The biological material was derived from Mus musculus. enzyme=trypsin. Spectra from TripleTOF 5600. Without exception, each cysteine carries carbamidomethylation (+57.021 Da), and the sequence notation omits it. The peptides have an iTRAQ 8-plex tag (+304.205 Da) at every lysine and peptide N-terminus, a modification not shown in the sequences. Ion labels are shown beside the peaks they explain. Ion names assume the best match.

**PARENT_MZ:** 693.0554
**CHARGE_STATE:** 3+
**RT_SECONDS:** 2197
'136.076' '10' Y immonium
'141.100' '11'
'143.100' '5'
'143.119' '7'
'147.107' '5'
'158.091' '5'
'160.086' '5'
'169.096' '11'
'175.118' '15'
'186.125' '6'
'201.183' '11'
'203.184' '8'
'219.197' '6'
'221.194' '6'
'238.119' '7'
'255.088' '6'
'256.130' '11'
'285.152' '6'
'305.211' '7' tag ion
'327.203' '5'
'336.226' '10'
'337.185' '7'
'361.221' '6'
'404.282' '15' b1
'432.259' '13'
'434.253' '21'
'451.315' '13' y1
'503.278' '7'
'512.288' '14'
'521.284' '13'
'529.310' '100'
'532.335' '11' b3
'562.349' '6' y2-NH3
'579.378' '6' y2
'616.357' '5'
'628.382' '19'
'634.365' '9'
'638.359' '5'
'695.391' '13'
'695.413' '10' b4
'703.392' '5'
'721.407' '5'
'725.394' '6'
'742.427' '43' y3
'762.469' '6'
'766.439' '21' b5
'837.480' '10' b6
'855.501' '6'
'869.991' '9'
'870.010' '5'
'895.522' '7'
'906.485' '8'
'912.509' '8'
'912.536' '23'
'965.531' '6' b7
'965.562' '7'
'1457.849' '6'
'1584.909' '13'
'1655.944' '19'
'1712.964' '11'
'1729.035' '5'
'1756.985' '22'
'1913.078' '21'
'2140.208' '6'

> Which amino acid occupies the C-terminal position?
Lysine, written K.

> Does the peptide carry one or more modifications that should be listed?
Negative.

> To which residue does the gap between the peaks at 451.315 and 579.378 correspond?
That is a gap of 128.063, so it matches glutamine (Q) (residue mass 128.059).

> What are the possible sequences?
VAGYAAQLEQYQK - 99%
Probable second peptide in the scan: ESLSGQAAARPLVATVGLNVPASVR (4+, m/z 692.65): y1 175.118, y3 361.221, y4 432.259, b2 521.284, y5 529.310, b4 721.407, y8 855.501, b6 906.485, b13 1584.909, b14 1655.944, b15 1756.985, b17 1913.078, b19 2140.208